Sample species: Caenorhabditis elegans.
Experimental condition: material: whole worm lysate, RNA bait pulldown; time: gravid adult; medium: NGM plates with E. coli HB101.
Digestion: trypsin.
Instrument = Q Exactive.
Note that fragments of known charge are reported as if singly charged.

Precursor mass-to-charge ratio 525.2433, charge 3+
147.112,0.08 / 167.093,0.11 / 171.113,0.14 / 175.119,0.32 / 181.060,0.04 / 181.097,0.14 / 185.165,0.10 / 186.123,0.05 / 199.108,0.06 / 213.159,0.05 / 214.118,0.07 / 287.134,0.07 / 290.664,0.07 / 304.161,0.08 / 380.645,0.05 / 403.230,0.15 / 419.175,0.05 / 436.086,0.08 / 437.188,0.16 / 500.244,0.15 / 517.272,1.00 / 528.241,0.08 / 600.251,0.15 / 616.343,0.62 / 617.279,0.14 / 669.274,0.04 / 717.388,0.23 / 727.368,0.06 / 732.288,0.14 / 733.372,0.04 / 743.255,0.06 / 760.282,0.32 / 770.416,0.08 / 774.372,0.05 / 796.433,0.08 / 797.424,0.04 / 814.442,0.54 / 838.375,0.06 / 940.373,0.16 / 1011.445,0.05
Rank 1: NQH[+57.0215]YC[+57.0215]PTVNVER
Chance of being right: 0.60
Competing matches: [+57.0215]-NQHYC[+57.0215]PTVNVER 0.15
The doubt is over which residue is modified.
Labelled peaks, assuming the first: 517.27 = y4, 616.34 = y5, 814.44 = y7, 760.28 = b5, 175.12 = y1, 717.39 = y6, 437.19 = b3, 940.37 = b7-18, 600.25 = b4, 403.23 = y3, 500.24 = y4-17, 181.10 = int PT-18, 732.29 = a5, 171.11 = int PT-28, 304.16 = y2, 796.43 = y7-18, 214.12 = int VN, 287.13 = y2-17, 743.26 = b5-17, 199.11 = int PT, 186.12 = int VN-28, 380.65 = b5^2+, 419.18 = b3-18